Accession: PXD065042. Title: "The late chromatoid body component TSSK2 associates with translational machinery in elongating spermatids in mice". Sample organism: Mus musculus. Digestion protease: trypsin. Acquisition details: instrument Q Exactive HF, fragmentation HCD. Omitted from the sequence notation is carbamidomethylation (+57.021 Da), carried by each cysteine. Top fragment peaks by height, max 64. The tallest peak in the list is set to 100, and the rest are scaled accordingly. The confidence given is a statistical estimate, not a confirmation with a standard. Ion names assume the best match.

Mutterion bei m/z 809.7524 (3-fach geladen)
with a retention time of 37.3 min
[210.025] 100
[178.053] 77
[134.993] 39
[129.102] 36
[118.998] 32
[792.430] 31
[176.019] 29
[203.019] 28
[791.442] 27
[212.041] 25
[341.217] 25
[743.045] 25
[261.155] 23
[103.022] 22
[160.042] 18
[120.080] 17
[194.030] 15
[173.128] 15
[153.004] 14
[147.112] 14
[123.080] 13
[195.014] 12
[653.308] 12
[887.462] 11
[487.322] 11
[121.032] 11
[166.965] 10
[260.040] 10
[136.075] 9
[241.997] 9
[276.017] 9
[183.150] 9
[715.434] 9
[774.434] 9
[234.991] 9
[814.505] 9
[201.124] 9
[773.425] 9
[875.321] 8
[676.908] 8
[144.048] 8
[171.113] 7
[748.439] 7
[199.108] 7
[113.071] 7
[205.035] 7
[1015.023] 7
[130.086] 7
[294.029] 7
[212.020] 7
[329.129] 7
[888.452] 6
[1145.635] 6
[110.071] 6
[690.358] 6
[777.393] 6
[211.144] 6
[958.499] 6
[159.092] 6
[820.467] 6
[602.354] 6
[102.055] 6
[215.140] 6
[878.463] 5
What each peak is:
129.102,y1-H2O
743.045,y20+++
261.155,y2
173.128,a2
147.112,y1
487.322,y4
715.434,y6
814.505,y7
201.124,b2
676.908,y12++
1015.023,y18++
130.086,y1-NH3
820.467,y15++
602.354,y5
102.055,imm. E
Candidate peptides:
- LSPTNCDASEPLAEKVLDLINK - 90%
PTMs: only the fixed ones | Theoretical neutral mass: 2426.2363 Da | Bonds covered: 10 of 21 | Protein's organism: Mus musculus | Measured neutral mass: 2426.235 Da | Residues the ladder does not order: L1-S2, P3-T4, N5-D7, A8-E10, P11-K15